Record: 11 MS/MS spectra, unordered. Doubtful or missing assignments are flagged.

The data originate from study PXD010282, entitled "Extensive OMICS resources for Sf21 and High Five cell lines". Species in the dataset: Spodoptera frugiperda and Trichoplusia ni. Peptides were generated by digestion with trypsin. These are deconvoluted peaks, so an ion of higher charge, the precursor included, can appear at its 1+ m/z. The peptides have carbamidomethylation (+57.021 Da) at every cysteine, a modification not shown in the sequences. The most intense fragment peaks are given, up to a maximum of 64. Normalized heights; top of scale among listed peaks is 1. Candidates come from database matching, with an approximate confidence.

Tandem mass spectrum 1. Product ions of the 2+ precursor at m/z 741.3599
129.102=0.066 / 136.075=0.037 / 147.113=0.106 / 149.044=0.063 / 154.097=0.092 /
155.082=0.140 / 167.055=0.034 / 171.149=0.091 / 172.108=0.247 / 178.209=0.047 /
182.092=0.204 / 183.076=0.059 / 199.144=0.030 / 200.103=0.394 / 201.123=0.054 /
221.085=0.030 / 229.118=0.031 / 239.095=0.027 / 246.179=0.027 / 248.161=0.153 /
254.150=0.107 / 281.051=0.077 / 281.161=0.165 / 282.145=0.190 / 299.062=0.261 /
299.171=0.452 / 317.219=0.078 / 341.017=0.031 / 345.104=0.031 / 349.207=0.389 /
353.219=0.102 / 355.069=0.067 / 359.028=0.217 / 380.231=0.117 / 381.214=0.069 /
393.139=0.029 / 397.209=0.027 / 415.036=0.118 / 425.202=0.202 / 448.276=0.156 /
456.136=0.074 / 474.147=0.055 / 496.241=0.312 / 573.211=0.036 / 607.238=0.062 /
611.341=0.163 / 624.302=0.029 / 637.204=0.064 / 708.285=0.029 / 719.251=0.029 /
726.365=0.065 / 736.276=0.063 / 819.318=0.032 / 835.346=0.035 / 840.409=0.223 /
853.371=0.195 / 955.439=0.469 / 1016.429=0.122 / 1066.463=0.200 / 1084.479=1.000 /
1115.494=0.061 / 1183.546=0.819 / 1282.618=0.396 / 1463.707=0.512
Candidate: QAVVEDNDYVTTK (confidence 0.99)
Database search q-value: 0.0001
Peak labels:
129.102=0.066 [y1-H2O] / 136.075=0.037 [imm Y] / 147.113=0.106 [y1] / 149.044=0.063 [?] / 154.097=0.092 [?] /
155.082=0.140 [?] / 167.055=0.034 [?] / 171.149=0.091 [internal VV-CO] / 172.108=0.247 [a2] / 178.209=0.047 [?] /
182.092=0.204 [b2-H2O] / 183.076=0.059 [b2-NH3] / 199.144=0.030 [internal VV] / 200.103=0.394 [b2] / 201.123=0.054 [internal VT] /
221.085=0.030 [?] / 229.118=0.031 [internal VE] / 239.095=0.027 [?] / 246.179=0.027 [?] / 248.161=0.153 [y2] /
254.150=0.107 [?] / 281.051=0.077 [?] / 281.161=0.165 [b3-H2O] / 282.145=0.190 [b3-NH3] / 299.062=0.261 [?] /
299.171=0.452 [b3] / 317.219=0.078 [?] / 341.017=0.031 [?] / 345.104=0.031 [internal DND] / 349.207=0.389 [y3] /
353.219=0.102 [?] / 355.069=0.067 [?] / 359.028=0.217 [?] / 380.231=0.117 [b4-H2O] / 381.214=0.069 [b4-NH3] /
393.139=0.029 [internal NDY] / 397.209=0.027 [?] / 415.036=0.118 [?] / 425.202=0.202 [?] / 448.276=0.156 [y4] /
456.136=0.074 [?] / 474.147=0.055 [internal EDND] / 496.241=0.312 [?] / 573.211=0.036 [?] / 607.238=0.062 [?] /
611.341=0.163 [y5] / 624.302=0.029 [b6-H2O] / 637.204=0.064 [?] / 708.285=0.029 [?] / 719.251=0.029 [?] /
726.365=0.065 [y6] / 736.276=0.063 [?] / 819.318=0.032 [?] / 835.346=0.035 [?] / 840.409=0.223 [y7] /
853.371=0.195 [b8-H2O] / 955.439=0.469 [y8] / 1016.429=0.122 [b9-H2O] / 1066.463=0.200 [y9-H2O] / 1084.479=1.000 [y9] /
1115.494=0.061 [b10-H2O] / 1183.546=0.819 [y10] / 1282.618=0.396 [y11] / 1463.707=0.512 [?]

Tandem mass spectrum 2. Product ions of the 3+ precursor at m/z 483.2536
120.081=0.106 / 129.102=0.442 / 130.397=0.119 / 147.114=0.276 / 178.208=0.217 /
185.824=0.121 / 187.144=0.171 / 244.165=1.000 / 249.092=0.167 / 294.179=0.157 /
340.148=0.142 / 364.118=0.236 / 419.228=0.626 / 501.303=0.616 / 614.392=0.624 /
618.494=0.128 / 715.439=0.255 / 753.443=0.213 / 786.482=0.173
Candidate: M[+15.9949]TDLANATIEKPK (confidence 0.99)
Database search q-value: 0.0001
Peak labels:
120.081=0.106 [?] / 129.102=0.442 [y1-H2O] / 130.397=0.119 [?] / 147.114=0.276 [y1] / 178.208=0.217 [?] /
185.824=0.121 [?] / 187.144=0.171 [?] / 244.165=1.000 [y2] / 249.092=0.167 [b2] / 294.179=0.157 [?] /
340.148=0.142 [?] / 364.118=0.236 [b3] / 419.228=0.626 [?] / 501.303=0.616 [y4] / 614.392=0.624 [y5] /
618.494=0.128 [?] / 715.439=0.255 [y6] / 753.443=0.213 [?] / 786.482=0.173 [y7]

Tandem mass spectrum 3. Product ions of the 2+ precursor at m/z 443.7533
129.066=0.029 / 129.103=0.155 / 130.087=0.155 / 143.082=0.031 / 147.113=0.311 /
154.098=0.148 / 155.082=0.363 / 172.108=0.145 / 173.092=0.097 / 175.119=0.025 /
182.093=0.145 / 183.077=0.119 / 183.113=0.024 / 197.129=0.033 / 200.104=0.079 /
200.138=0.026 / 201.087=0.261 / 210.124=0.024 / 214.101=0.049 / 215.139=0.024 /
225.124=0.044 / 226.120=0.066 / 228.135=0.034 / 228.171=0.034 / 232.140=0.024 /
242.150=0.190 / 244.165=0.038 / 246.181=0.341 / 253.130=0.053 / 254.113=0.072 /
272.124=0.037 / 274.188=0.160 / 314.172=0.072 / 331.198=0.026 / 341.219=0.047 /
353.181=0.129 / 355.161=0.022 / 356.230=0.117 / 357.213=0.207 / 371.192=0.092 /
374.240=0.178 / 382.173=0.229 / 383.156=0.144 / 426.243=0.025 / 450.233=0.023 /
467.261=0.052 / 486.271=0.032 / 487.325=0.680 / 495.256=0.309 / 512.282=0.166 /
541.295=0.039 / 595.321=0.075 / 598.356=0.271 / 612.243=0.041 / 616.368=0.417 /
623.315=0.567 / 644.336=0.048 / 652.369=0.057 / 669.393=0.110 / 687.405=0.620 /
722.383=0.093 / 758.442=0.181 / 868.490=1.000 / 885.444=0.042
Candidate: QAAELQVK (confidence 0.99)
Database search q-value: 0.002
Peak labels:
129.066=0.029 [?] / 129.103=0.155 [y1-H2O] / 130.087=0.155 [y1-NH3] / 143.082=0.031 [internal AA] / 147.113=0.311 [y1] /
154.098=0.148 [?] / 155.082=0.363 [?] / 172.108=0.145 [a2] / 173.092=0.097 [internal AE-CO] / 175.119=0.025 [?] /
182.093=0.145 [b2-H2O] / 183.077=0.119 [b2-NH3] / 183.113=0.024 [?] / 197.129=0.033 [?] / 200.104=0.079 [b2] /
200.138=0.026 [internal QV-CO] / 201.087=0.261 [internal AE] / 210.124=0.024 [?] / 214.101=0.049 [?] / 215.139=0.024 [?] /
225.124=0.044 [?] / 226.120=0.066 [?] / 228.135=0.034 [internal QV] / 228.171=0.034 [y2-H2O] / 232.140=0.024 [?] /
242.150=0.190 [internal LQ] / 244.165=0.038 [y4++] / 246.181=0.341 [y2] / 253.130=0.053 [b3-H2O] / 254.113=0.072 [b3-NH3] /
272.124=0.037 [internal AAE] / 274.188=0.160 [?] / 314.172=0.072 [internal AEL] / 331.198=0.026 [?] / 341.219=0.047 [internal LQV] /
353.181=0.129 [internal ELQ-H2O] / 355.161=0.022 [?] / 356.230=0.117 [y3-H2O] / 357.213=0.207 [y3-NH3] / 371.192=0.092 [internal ELQ] /
374.240=0.178 [y3] / 382.173=0.229 [b4-H2O] / 383.156=0.144 [b4-NH3] / 426.243=0.025 [?] / 450.233=0.023 [?] /
467.261=0.052 [?] / 486.271=0.032 [?] / 487.325=0.680 [y4] / 495.256=0.309 [b5-H2O] / 512.282=0.166 [?] /
541.295=0.039 [?] / 595.321=0.075 [?] / 598.356=0.271 [y5-H2O] / 612.243=0.041 [?] / 616.368=0.417 [y5] /
623.315=0.567 [b6-H2O] / 644.336=0.048 [?] / 652.369=0.057 [?] / 669.393=0.110 [y6-H2O] / 687.405=0.620 [y6] /
722.383=0.093 [b7-H2O] / 758.442=0.181 [y7] / 868.490=1.000 [?] / 885.444=0.042 [?]

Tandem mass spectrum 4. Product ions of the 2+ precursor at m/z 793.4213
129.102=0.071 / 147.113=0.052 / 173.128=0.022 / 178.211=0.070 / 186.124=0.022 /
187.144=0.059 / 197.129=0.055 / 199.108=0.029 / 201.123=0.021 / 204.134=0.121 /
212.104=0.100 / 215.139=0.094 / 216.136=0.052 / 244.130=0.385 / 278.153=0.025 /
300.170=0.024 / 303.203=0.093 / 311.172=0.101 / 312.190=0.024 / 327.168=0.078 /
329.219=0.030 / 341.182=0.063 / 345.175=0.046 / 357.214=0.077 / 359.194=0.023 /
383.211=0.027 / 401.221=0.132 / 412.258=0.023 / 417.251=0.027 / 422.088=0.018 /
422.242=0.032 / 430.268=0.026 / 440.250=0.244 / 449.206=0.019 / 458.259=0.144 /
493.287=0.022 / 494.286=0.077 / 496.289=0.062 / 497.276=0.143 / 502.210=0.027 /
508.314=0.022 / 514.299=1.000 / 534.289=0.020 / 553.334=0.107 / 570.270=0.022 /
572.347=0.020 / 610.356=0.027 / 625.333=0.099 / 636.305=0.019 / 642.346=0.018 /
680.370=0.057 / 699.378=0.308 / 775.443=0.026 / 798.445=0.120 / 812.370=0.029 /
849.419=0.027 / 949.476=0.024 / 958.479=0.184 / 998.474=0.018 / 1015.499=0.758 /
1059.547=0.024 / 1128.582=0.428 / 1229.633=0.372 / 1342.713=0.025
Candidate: SGVLTLGCVGQPNVGK (confidence 0.99)
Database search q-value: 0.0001
Peak labels:
129.102=0.071 [y1-H2O] / 147.113=0.052 [y1] / 173.128=0.022 [?] / 178.211=0.070 [?] / 186.124=0.022 [y2-H2O] /
187.144=0.059 [internal LT-CO] / 197.129=0.055 [internal LT-H2O] / 199.108=0.029 [?] / 201.123=0.021 [?] / 204.134=0.121 [y2] /
212.104=0.100 [internal PN] / 215.139=0.094 [internal LT] / 216.136=0.052 [a3] / 244.130=0.385 [b3] / 278.153=0.025 [?] /
300.170=0.024 [?] / 303.203=0.093 [y3] / 311.172=0.101 [internal PNV] / 312.190=0.024 [?] / 327.168=0.078 [?] /
329.219=0.030 [a4] / 341.182=0.063 [?] / 345.175=0.046 [?] / 357.214=0.077 [b4] / 359.194=0.023 [?] /
383.211=0.027 [?] / 401.221=0.132 [?] / 412.258=0.023 [?] / 417.251=0.027 [?] / 422.088=0.018 [?] /
422.242=0.032 [?] / 430.268=0.026 [a5] / 440.250=0.244 [b5-H2O] / 449.206=0.019 [?] / 458.259=0.144 [b5] /
493.287=0.022 [?] / 494.286=0.077 [?] / 496.289=0.062 [?] / 497.276=0.143 [y5-NH3] / 502.210=0.027 [?] /
508.314=0.022 [?] / 514.299=1.000 [y5] / 534.289=0.020 [?] / 553.334=0.107 [b6-H2O] / 570.270=0.022 [?] /
572.347=0.020 [?] / 610.356=0.027 [b7-H2O] / 625.333=0.099 [y6-NH3] / 636.305=0.019 [?] / 642.346=0.018 [?] /
680.370=0.057 [?] / 699.378=0.308 [y7] / 775.443=0.026 [?] / 798.445=0.120 [y8] / 812.370=0.029 [?] /
849.419=0.027 [?] / 949.476=0.024 [?] / 958.479=0.184 [y9] / 998.474=0.018 [y10-NH3] / 1015.499=0.758 [y10] /
1059.547=0.024 [?] / 1128.582=0.428 [y11] / 1229.633=0.372 [y12] / 1342.713=0.025 [y13]

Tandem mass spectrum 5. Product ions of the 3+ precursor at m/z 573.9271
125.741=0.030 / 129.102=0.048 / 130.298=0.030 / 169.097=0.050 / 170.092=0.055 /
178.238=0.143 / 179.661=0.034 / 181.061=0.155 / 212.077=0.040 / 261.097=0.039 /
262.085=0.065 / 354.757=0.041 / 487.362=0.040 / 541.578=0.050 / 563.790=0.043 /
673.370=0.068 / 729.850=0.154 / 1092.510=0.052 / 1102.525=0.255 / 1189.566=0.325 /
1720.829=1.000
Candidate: NM[+15.9949]PATPPTADREEM[+15.9949]K (confidence 0.60)
Peak labels:
125.741=0.030 [?] / 129.102=0.048 [y1-H2O] / 130.298=0.030 [?] / 169.097=0.050 [?] / 170.092=0.055 [?] /
178.238=0.143 [?] / 179.661=0.034 [?] / 181.061=0.155 [?] / 212.077=0.040 [?] / 261.097=0.039 [?] /
262.085=0.065 [b2] / 354.757=0.041 [?] / 487.362=0.040 [?] / 541.578=0.050 [?] / 563.790=0.043 [?] /
673.370=0.068 [?] / 729.850=0.154 [y13++] / 1092.510=0.052 [y9] / 1102.525=0.255 [?] / 1189.566=0.325 [y10] /
1720.829=1.000 [?]

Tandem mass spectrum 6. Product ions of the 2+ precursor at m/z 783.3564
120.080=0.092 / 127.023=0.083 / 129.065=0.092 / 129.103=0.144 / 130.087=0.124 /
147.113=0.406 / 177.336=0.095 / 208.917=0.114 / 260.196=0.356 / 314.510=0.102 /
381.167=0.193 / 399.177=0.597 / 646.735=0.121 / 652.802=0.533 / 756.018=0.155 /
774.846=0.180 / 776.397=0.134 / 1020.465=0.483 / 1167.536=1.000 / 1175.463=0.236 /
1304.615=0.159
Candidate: FNHFEDQEQMIK (confidence 0.99)
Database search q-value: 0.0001
Peak labels:
120.080=0.092 [imm F] / 127.023=0.083 [?] / 129.065=0.092 [?] / 129.103=0.144 [y1-H2O] / 130.087=0.124 [y1-NH3] /
147.113=0.406 [y1] / 177.336=0.095 [?] / 208.917=0.114 [?] / 260.196=0.356 [y2] / 314.510=0.102 [?] /
381.167=0.193 [b3-H2O] / 399.177=0.597 [b3] / 646.735=0.121 [?] / 652.802=0.533 [y10++] / 756.018=0.155 [?] /
774.846=0.180 [parent-NH3++] / 776.397=0.134 [y6] / 1020.465=0.483 [y8] / 1167.536=1.000 [y9] / 1175.463=0.236 [?] /
1304.615=0.159 [?]

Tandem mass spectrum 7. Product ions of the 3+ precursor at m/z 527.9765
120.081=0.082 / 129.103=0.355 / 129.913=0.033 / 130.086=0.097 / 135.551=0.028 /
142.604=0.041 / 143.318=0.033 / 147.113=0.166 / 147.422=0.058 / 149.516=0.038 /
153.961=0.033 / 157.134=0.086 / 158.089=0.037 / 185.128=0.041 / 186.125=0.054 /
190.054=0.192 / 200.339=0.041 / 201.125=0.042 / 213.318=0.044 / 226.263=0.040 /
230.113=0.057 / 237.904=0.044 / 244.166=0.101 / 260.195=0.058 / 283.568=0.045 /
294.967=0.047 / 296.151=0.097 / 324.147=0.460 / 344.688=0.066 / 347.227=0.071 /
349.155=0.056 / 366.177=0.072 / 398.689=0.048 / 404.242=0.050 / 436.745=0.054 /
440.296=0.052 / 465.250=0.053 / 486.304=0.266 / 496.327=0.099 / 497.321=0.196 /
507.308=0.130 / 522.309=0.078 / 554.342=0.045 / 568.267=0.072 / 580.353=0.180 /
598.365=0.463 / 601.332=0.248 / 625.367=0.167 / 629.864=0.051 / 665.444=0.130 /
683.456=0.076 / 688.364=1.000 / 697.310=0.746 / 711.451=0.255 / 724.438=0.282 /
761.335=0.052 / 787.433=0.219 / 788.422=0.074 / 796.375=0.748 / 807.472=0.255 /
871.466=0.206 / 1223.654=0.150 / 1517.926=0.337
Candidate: RLGIGTLM[+15.9949]VEHVLK (confidence 0.99)
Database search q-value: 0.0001
Peak labels:
120.081=0.082 [?] / 129.103=0.355 [y1-H2O] / 129.913=0.033 [?] / 130.086=0.097 [y1-NH3] / 135.551=0.028 [?] /
142.604=0.041 [?] / 143.318=0.033 [?] / 147.113=0.166 [y1] / 147.422=0.058 [?] / 149.516=0.038 [?] /
153.961=0.033 [?] / 157.134=0.086 [?] / 158.089=0.037 [?] / 185.128=0.041 [?] / 186.125=0.054 [?] /
190.054=0.192 [?] / 200.339=0.041 [?] / 201.125=0.042 [?] / 213.318=0.044 [?] / 226.263=0.040 [?] /
230.113=0.057 [?] / 237.904=0.044 [?] / 244.166=0.101 [?] / 260.195=0.058 [y2] / 283.568=0.045 [?] /
294.967=0.047 [?] / 296.151=0.097 [?] / 324.147=0.460 [?] / 344.688=0.066 [?] / 347.227=0.071 [b7-H2O++] /
349.155=0.056 [?] / 366.177=0.072 [internal VEH] / 398.689=0.048 [?] / 404.242=0.050 [?] / 436.745=0.054 [?] /
440.296=0.052 [b4] / 465.250=0.053 [?] / 486.304=0.266 [?] / 496.327=0.099 [y4] / 497.321=0.196 [b5] /
507.308=0.130 [?] / 522.309=0.078 [parent-NH3+++] / 554.342=0.045 [?] / 568.267=0.072 [?] / 580.353=0.180 [b6-H2O] /
598.365=0.463 [b6] / 601.332=0.248 [?] / 625.367=0.167 [y5] / 629.864=0.051 [?] / 665.444=0.130 [?] /
683.456=0.076 [a7] / 688.364=1.000 [?] / 697.310=0.746 [?] / 711.451=0.255 [b7] / 724.438=0.282 [y6] /
761.335=0.052 [?] / 787.433=0.219 [?] / 788.422=0.074 [?] / 796.375=0.748 [?] / 807.472=0.255 [y7-CH4SO] /
871.466=0.206 [y7] / 1223.654=0.150 [b11] / 1517.926=0.337 [?]

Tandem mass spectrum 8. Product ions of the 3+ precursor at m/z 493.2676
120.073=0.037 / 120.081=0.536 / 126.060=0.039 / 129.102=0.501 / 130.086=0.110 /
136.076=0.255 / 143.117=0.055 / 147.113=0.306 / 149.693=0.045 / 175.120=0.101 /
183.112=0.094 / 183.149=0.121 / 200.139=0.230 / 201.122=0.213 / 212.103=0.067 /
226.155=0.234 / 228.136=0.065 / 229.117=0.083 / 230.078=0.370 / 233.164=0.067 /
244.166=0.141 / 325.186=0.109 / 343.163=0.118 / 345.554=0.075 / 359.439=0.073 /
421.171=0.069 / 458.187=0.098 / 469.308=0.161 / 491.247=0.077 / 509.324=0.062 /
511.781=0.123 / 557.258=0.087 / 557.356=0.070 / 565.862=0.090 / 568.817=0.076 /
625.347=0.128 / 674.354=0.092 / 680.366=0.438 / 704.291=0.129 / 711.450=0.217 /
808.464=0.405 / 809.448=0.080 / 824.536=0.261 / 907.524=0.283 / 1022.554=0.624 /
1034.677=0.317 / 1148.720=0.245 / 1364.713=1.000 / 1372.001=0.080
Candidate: IDNIDVKYEQIK (confidence 0.99)
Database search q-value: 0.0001
Peak labels:
120.073=0.037 [?] / 120.081=0.536 [?] / 126.060=0.039 [?] / 129.102=0.501 [y1-H2O] / 130.086=0.110 [y1-NH3] /
136.076=0.255 [imm Y] / 143.117=0.055 [?] / 147.113=0.306 [y1] / 149.693=0.045 [?] / 175.120=0.101 [?] /
183.112=0.094 [?] / 183.149=0.121 [?] / 200.139=0.230 [internal NI-CO] / 201.122=0.213 [a2] / 212.103=0.067 [?] /
226.155=0.234 [?] / 228.136=0.065 [internal NI] / 229.117=0.083 [b2] / 230.078=0.370 [internal DN] / 233.164=0.067 [?] /
244.166=0.141 [?] / 325.186=0.109 [?] / 343.163=0.118 [b3] / 345.554=0.075 [?] / 359.439=0.073 [?] /
421.171=0.069 [internal YEQ] / 458.187=0.098 [internal DNID] / 469.308=0.161 [?] / 491.247=0.077 [?] / 509.324=0.062 [?] /
511.781=0.123 [y8++] / 557.258=0.087 [?] / 557.356=0.070 [?] / 565.862=0.090 [?] / 568.817=0.076 [?] /
625.347=0.128 [y10++] / 674.354=0.092 [y11-NH3++] / 680.366=0.438 [y5] / 704.291=0.129 [?] / 711.450=0.217 [?] /
808.464=0.405 [y6] / 809.448=0.080 [?] / 824.536=0.261 [?] / 907.524=0.283 [y7] / 1022.554=0.624 [y8] /
1034.677=0.317 [?] / 1148.720=0.245 [?] / 1364.713=1.000 [y11] / 1372.001=0.080 [?]

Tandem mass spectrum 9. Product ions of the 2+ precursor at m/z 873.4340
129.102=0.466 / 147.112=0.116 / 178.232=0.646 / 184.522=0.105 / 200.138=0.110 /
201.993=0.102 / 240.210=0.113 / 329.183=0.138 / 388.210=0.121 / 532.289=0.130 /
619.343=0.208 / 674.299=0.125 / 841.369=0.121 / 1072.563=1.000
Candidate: AKETEDPLENPEFVK (confidence 0.90)
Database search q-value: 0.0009
Peak labels:
129.102=0.466 [y1-H2O] / 147.112=0.116 [y1] / 178.232=0.646 [?] / 184.522=0.105 [?] / 200.138=0.110 [b2] /
201.993=0.102 [?] / 240.210=0.113 [?] / 329.183=0.138 [b3] / 388.210=0.121 [?] / 532.289=0.130 [?] /
619.343=0.208 [y5] / 674.299=0.125 [b6] / 841.369=0.121 [?] / 1072.563=1.000 [y9]

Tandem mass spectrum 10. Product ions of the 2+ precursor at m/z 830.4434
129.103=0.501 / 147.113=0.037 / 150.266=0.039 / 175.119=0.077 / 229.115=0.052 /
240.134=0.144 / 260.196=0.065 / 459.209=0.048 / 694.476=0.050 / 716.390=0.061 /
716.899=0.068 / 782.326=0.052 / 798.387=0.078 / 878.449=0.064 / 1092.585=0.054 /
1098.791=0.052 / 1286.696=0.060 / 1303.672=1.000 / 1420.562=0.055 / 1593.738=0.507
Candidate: VEKPNTLDTATTELK (confidence 0.90)
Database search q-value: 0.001
Peak labels:
129.103=0.501 [y1-H2O] / 147.113=0.037 [y1] / 150.266=0.039 [?] / 175.119=0.077 [?] / 229.115=0.052 [b2] /
240.134=0.144 [?] / 260.196=0.065 [y2] / 459.209=0.048 [?] / 694.476=0.050 [?] / 716.390=0.061 [y13++] /
716.899=0.068 [?] / 782.326=0.052 [?] / 798.387=0.078 [?] / 878.449=0.064 [y8] / 1092.585=0.054 [y10] /
1098.791=0.052 [?] / 1286.696=0.060 [?] / 1303.672=1.000 [y12] / 1420.562=0.055 [?] / 1593.738=0.507 [?]

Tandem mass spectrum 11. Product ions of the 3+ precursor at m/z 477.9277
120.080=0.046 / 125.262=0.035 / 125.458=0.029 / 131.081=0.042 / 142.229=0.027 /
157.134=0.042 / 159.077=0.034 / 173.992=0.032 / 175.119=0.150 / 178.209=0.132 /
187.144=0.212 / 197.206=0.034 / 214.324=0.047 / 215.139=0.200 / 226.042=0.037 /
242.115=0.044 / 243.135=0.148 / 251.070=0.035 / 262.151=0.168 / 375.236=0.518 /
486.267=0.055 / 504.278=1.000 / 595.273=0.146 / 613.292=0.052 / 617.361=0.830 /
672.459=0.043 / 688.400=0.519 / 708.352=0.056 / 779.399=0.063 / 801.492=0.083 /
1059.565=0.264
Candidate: GTTIEEIALEISR (confidence 0.99)
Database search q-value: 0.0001
Peak labels:
120.080=0.046 [?] / 125.262=0.035 [?] / 125.458=0.029 [?] / 131.081=0.042 [a2] / 142.229=0.027 [?] /
157.134=0.042 [?] / 159.077=0.034 [b2] / 173.992=0.032 [?] / 175.119=0.150 [y1] / 178.209=0.132 [?] /
187.144=0.212 [internal TI-CO] / 197.206=0.034 [?] / 214.324=0.047 [?] / 215.139=0.200 [internal TI] / 226.042=0.037 [?] /
242.115=0.044 [b3-H2O] / 243.135=0.148 [internal IE] / 251.070=0.035 [?] / 262.151=0.168 [y2] / 375.236=0.518 [y3] /
486.267=0.055 [y4-H2O] / 504.278=1.000 [y4] / 595.273=0.146 [?] / 613.292=0.052 [?] / 617.361=0.830 [y5] /
672.459=0.043 [?] / 688.400=0.519 [y6] / 708.352=0.056 [?] / 779.399=0.063 [?] / 801.492=0.083 [?] /
1059.565=0.264 [y9]